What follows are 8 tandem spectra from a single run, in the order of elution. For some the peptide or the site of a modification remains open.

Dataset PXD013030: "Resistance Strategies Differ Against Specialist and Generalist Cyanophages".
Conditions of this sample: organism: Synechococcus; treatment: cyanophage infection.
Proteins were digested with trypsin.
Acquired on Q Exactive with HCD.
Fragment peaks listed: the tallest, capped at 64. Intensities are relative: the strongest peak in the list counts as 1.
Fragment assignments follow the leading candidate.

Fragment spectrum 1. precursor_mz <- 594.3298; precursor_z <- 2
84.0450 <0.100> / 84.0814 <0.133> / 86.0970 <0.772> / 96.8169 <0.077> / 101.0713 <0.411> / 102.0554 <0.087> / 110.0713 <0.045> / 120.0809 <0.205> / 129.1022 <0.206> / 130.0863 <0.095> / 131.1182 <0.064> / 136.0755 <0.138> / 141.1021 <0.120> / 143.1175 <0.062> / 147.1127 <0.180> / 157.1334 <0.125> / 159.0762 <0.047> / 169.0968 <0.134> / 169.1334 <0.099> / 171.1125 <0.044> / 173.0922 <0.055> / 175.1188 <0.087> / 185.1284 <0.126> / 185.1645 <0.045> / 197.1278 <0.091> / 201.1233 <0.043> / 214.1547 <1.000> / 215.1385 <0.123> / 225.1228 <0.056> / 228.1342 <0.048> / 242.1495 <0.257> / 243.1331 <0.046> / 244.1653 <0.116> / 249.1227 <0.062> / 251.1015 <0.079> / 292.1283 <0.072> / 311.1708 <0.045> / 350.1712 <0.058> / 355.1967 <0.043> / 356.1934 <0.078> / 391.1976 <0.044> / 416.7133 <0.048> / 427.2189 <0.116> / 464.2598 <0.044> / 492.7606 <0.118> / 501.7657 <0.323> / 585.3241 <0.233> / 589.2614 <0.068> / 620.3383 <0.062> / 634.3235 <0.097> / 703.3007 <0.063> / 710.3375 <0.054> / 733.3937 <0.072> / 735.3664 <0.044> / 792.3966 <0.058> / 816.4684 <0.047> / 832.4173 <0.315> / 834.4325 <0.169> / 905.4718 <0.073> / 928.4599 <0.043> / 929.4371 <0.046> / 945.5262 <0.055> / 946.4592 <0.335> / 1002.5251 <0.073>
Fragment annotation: imm. L/I = 86.0970 | p-H2O++ = 585.3241 | y1-H2O = 129.1022 | y1 = 147.1127 | imm. K-NH3 = 84.0814 | a2 = 215.1385 | imm. E-H2O = 84.0450 | y1-NH3 = 130.0863 | a1 = 102.0554 | b2-H2O = 225.1228 | y8 = 945.5262 | b2 = 243.1331 | y8-H2O++ = 464.2598 | b8 = 928.4599
Call: ELEEKLDALK
Confidence: probable, 90%

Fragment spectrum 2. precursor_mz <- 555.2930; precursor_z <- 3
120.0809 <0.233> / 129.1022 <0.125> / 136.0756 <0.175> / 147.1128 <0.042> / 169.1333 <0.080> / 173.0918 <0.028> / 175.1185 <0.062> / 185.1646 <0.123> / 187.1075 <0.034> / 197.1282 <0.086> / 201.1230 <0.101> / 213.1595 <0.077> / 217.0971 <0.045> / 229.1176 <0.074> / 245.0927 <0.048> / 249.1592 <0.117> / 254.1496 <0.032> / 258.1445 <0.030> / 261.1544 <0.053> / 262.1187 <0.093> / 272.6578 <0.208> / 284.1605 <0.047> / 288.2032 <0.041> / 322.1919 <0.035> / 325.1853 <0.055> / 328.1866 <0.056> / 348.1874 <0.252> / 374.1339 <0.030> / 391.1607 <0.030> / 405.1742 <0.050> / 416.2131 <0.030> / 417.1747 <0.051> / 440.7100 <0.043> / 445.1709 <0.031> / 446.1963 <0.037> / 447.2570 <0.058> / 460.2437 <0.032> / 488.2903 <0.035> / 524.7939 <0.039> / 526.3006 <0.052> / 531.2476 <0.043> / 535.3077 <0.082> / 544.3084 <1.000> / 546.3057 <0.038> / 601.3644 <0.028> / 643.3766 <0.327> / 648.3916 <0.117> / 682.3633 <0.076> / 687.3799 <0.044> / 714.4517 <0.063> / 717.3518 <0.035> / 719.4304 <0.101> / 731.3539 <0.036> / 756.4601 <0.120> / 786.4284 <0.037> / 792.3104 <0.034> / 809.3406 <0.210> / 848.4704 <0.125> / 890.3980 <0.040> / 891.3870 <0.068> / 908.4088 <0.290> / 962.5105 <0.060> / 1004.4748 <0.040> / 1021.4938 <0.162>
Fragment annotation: y6 = 544.3084 | y7 = 643.3766 | b8 = 908.4088 | y4 = 348.1874 | b7 = 809.3406 | y6++ = 272.6578 | imm. Y = 136.0756 | b9 = 1021.4938 | y1-H2O = 129.1022 | internal VI-CO = 185.1646 | y8 = 756.4601 | internal VP = 197.1282 | internal VP-CO = 169.1333 | internal VI = 213.1595 | b8-NH3 = 891.3870 | y5 = 447.2570 | internal DVI = 328.1866 | y3 = 261.1544 | y6-H2O = 526.3006 | b7++ = 405.1742 | internal PVS = 284.1605 | b5 = 531.2476 | y1 = 147.1128 | b9-NH3 = 1004.4748 | b8-H2O = 890.3980 | b8-NH3++ = 446.1963 | y7++ = 322.1919 | b7-NH3 = 792.3104 | y2-NH3 = 187.1075
Call: SKNNSYDVIVPVSGGK
Confidence: secure, 99%

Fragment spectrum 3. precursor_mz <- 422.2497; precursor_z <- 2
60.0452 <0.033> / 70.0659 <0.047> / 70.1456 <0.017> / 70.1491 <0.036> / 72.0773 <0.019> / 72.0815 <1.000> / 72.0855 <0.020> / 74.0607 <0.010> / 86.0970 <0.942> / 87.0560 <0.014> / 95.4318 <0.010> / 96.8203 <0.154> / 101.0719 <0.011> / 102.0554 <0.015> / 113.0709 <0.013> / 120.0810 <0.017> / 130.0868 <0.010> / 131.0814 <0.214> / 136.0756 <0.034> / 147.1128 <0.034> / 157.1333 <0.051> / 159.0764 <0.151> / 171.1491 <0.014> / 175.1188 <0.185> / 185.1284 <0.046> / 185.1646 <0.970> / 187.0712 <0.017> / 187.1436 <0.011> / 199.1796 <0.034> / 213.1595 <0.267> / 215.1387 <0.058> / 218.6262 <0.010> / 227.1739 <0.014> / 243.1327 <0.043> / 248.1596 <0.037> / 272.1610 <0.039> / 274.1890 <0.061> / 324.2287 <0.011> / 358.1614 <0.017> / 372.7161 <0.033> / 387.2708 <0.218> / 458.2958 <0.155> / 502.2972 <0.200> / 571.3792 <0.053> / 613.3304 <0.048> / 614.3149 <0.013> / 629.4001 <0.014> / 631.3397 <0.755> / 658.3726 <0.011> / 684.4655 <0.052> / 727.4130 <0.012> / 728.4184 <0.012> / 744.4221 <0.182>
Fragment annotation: imm. V = 72.0815 | a2 = 185.1646 | imm. L/I = 86.0970 | y5 = 631.3397 | b2 = 213.1595 | y3 = 387.2708 | y4 = 502.2972 | y1 = 175.1188 | y6 = 744.4221 | y2 = 274.1890 | internal LE-CO = 215.1387 | y5-H2O = 613.3304 | internal LE = 243.1327 | y6++ = 372.7161 | internal LED = 358.1614 | imm. E = 102.0554 | y5-NH3 = 614.3149
Call: VLEDLVR
Confidence: secure, 99%

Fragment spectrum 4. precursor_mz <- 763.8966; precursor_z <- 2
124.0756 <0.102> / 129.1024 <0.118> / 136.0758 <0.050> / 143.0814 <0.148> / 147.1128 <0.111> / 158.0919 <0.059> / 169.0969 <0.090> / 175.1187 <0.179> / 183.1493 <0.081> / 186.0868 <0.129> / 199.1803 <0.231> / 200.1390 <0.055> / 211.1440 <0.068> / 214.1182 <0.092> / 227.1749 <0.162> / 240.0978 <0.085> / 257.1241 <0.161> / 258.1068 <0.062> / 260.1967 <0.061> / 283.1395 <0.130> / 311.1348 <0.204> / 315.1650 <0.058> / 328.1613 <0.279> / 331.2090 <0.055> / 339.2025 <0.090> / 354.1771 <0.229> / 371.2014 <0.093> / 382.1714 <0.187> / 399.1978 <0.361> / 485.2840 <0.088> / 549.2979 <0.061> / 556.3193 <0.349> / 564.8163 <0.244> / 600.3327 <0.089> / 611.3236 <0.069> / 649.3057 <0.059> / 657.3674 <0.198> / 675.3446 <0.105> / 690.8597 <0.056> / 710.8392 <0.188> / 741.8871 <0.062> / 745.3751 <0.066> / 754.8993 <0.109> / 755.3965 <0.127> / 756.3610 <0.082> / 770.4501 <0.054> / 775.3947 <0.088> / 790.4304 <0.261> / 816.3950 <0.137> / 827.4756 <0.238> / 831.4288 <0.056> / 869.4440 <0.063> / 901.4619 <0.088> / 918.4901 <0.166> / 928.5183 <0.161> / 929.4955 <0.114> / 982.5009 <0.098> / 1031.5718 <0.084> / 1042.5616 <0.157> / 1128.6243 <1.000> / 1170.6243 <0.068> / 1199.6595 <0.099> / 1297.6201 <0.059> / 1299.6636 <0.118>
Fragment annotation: y1 = 175.1187 | p-NH3++ = 755.3965 | p-H2O++ = 754.8993 | y7 = 775.3947 | y5 = 549.2979 | y1-NH3 = 158.0919
Call: [-17.0265]-QLGVTNRPESSLSR
Confidence: uncertain, 60%
Probably mixed in: LIEQNTGLTPQGVR/2 at m/z 763.42, with b2 = 227.1749 | y3 = 331.2090 | y5 = 556.3193 | y6 = 657.3674 | y7 = 770.4501 | y8 = 827.4756 | y9 = 928.5183 | y10 = 1042.5616 | y11 = 1170.6243 | y12 = 1299.6636

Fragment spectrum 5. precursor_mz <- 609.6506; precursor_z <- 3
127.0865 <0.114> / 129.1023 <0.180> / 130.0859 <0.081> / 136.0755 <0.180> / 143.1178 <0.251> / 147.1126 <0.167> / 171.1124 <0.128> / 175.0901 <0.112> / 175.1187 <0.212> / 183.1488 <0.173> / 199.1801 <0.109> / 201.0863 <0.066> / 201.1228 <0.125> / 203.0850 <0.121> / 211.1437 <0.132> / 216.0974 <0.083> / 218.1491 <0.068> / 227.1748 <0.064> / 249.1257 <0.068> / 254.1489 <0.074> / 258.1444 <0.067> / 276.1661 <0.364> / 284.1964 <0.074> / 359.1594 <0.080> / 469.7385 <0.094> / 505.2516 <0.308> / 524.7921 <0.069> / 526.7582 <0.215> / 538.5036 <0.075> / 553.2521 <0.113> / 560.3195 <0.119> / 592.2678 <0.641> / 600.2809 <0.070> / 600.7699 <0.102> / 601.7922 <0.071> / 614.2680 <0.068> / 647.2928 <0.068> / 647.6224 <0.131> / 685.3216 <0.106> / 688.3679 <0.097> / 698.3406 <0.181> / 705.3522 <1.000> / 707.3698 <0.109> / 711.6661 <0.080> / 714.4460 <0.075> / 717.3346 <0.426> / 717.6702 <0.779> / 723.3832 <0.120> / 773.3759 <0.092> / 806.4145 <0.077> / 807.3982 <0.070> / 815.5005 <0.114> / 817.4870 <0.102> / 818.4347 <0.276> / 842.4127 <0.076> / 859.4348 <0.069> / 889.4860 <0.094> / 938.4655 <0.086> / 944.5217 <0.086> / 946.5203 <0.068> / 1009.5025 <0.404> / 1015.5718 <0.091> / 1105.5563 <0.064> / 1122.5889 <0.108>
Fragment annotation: y6 = 705.3522 | y5 = 592.2678 | b10 = 1009.5025 | y2 = 276.1661 | b10++ = 505.2516 | y7 = 818.4347 | internal GI-CO = 143.1178 | y1 = 175.1187 | internal GI = 171.1124 | b2 = 201.1228 | b7 = 723.3832 | internal II-CO = 199.1801 | b11 = 1122.5889 | b9++ = 469.7385 | b9 = 938.4655 | internal SQ = 216.0974 | b8-H2O = 806.4145 | b8-NH3 = 807.3982 | b11-NH3 = 1105.5563 | internal II = 227.1748
Call: SLHSQGITNAIISNDTR
Confidence: secure, 99%

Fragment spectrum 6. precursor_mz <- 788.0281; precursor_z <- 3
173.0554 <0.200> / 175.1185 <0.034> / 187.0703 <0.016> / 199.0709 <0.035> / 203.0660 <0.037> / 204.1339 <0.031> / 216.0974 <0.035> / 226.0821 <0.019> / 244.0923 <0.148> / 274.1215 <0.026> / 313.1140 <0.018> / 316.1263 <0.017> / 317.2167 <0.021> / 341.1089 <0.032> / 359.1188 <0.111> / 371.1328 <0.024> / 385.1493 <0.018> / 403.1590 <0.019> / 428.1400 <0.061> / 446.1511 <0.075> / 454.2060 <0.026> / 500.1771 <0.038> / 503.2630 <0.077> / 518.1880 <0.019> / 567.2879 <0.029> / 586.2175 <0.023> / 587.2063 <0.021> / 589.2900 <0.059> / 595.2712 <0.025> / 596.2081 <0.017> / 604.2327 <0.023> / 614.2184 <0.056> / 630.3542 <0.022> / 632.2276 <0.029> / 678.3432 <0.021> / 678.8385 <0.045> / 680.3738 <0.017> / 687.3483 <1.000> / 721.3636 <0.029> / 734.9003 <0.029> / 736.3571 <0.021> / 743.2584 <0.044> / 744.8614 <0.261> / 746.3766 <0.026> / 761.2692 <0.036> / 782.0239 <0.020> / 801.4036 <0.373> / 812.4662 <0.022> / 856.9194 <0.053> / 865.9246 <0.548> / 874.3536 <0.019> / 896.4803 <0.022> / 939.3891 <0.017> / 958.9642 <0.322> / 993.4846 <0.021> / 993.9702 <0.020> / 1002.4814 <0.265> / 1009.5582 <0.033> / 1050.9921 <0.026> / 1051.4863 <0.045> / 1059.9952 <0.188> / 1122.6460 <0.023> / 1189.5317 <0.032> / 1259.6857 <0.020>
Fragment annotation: y12++ = 687.3483 | y15++ = 865.9246 | y14++ = 801.4036 | y16++ = 958.9642 | y17++ = 1002.4814 | y13++ = 744.8614 | b2 = 173.0554 | y18++ = 1059.9952 | b3 = 244.0923 | b4 = 359.1188 | y8++ = 503.2630 | b5 = 446.1511 | b5-H2O = 428.1400 | y10++ = 589.2900 | b6-H2O = 614.2184 | y15-H2O++ = 856.9194 | y18-NH3++ = 1051.4863 | y12-NH3++ = 678.8385 | b7-H2O = 743.2584 | internal DS = 203.0660 | b7 = 761.2692 | a3 = 216.0974 | y1 = 175.1185 | b4-H2O = 341.1089 | y6 = 721.3636 | b6 = 632.2276 | y18-H2O++ = 1050.9921 | a6 = 604.2327 | y12-H2O++ = 678.3432 | y17-NH3++ = 993.9702 | p-H2O+++ = 782.0239 | internal SWE = 403.1590 | internal DSWE = 518.1880 | b3-H2O = 226.0821 | b8 = 874.3536 | internal SWE-H2O = 385.1493 | internal WE = 316.1263 | internal AD = 187.0703
Call: DGADSWEIDPVGDRQPSNFTR
Confidence: secure, 99%

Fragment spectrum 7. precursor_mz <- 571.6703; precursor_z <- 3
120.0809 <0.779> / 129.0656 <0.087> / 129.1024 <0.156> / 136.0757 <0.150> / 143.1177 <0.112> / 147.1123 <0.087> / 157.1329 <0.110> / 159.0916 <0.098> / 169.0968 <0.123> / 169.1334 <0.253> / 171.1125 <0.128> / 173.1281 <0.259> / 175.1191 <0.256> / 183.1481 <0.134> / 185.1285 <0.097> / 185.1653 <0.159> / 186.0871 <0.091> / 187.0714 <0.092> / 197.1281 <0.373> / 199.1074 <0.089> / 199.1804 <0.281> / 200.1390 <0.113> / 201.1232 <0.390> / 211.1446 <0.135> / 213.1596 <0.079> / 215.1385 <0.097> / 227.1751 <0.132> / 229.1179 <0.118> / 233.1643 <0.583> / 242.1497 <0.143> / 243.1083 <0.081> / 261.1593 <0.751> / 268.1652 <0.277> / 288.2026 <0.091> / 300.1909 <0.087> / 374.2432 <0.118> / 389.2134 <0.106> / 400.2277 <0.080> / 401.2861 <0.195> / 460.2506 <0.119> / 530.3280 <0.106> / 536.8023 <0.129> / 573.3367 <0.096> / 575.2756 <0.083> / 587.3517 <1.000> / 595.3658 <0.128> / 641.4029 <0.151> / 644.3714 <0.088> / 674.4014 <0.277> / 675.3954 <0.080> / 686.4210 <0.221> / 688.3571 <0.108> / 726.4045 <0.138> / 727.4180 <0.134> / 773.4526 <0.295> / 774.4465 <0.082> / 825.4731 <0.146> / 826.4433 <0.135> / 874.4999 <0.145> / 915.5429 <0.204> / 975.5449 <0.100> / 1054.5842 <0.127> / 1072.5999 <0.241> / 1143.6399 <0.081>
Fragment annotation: y5 = 587.3517 | imm. F = 120.0809 | b2 = 261.1593 | a2 = 233.1643 | internal PV = 197.1281 | y7 = 773.4526 | internal LL-CO = 199.1804 | internal PVA = 268.1652 | y1 = 175.1191 | internal PV-CO = 169.1334 | y10 = 1072.5999 | y6 = 686.4210 | y3 = 401.2861 | b6 = 641.4029 | y8 = 874.4999 | internal LP = 211.1446 | internal LP-CO = 183.1481 | internal LL = 227.1751 | y10++ = 536.8023 | internal VA = 171.1125 | y10-H2O = 1054.5842 | internal AP = 169.0968 | b3 = 374.2432 | internal VA-CO = 143.1177 | y4 = 530.3280 | y9 = 975.5449 | internal GE = 187.0714 | y2 = 288.2026 | internal PT = 199.1074 | y11 = 1143.6399
Call: FLLPVAPTTSVGELLR
Confidence: secure, 99%
Probably mixed in: AGNASLEELVMALHVR/3 at m/z 570.64, with b2 = 129.0656 | b3 = 243.1083 | y5 = 595.3658 | y6 = 726.4045 | y7 = 825.4731

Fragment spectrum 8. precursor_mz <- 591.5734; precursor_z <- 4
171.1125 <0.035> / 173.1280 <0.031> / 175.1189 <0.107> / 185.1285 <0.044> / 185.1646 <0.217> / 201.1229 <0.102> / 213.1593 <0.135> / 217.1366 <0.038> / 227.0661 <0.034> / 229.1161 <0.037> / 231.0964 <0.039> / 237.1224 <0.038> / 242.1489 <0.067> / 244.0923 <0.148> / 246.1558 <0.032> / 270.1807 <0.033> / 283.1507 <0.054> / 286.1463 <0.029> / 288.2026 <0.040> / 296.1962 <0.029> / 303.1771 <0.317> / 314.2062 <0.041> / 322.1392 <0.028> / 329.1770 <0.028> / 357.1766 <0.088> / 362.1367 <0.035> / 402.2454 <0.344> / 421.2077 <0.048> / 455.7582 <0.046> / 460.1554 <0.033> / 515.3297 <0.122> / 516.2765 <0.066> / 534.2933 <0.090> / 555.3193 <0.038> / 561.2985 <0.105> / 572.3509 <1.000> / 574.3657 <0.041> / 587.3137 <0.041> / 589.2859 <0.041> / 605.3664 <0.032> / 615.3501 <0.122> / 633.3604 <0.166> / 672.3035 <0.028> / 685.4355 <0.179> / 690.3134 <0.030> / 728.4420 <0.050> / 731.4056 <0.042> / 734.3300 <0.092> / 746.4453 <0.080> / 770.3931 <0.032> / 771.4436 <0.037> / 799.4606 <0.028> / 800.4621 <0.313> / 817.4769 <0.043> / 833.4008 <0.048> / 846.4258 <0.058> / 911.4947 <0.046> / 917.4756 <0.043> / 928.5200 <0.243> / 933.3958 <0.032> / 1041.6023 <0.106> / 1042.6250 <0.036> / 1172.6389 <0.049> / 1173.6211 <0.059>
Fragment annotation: y6 = 572.3509 | y4 = 402.2454 | y3 = 303.1771 | y8 = 800.4621 | y9 = 928.5200 | a2 = 185.1646 | y7 = 685.4355 | b6 = 633.3604 | internal QD = 244.0923 | b2 = 213.1593 | y5 = 515.3297 | b6-H2O = 615.3501 | y1 = 175.1189 | y10 = 1041.6023 | internal VT = 201.1229 | b5 = 534.2933 | internal IQD = 357.1766 | b7 = 746.4453 | internal IQ = 242.1489 | b5-H2O = 516.2765 | b12-H2O = 1173.6211 | y11 = 1172.6389 | internal VTYG = 421.2077 | y9-H2O++ = 455.7582 | y9-NH3 = 911.4947 | internal LA = 185.1285 | b8 = 817.4769 | p-NH3++++ = 587.3137 | b3 = 314.2062 | internal TE = 231.0964 | y6-NH3 = 555.3193 | internal DI = 229.1161 | internal IG = 171.1125 | internal TEM = 362.1367 | internal GVL = 270.1807 | a6 = 605.3664 | y2 = 246.1558 | internal VT-CO = 173.1280 | b3-H2O = 296.1962 | internal TYG = 322.1392
Call: LVTYGVLAGSTEMIQDIGLVGAR
Confidence: secure, 99%